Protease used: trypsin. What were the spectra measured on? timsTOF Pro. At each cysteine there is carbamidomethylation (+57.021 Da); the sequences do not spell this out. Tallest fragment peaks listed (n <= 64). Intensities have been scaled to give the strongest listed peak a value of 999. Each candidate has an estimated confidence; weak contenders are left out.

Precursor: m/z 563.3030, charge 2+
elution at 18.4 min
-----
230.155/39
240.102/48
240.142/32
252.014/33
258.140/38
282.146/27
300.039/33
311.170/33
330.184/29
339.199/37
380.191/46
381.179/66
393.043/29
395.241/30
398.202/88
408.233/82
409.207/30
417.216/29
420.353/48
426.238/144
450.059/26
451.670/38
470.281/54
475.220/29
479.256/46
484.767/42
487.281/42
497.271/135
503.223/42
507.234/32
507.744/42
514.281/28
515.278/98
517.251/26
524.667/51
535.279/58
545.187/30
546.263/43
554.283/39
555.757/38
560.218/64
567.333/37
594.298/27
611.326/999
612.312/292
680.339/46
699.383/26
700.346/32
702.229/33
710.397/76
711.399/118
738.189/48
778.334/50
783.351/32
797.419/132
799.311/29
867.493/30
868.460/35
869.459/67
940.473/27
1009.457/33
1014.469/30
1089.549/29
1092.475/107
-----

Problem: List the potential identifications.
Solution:
1. GTVASVPPQGGR	99%

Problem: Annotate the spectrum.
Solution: b3 = 258.14; b4-H2O = 311.17; int PPQG = 380.19; b5-H2O = 398.20; y4 = 417.22; a6 = 487.28; b6-H2O = 497.27; y5 = 514.28; b6 = 515.28; y6-NH3 = 594.30; y6 = 611.33; y7 = 710.40; y8 = 797.42; y9 = 868.46

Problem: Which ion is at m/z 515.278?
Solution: Ion: b6. m/z: 515.278. Corresponds to the first 6 residues (GTVASV), charge 1+.

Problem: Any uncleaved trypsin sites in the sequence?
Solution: Missed sites: 0.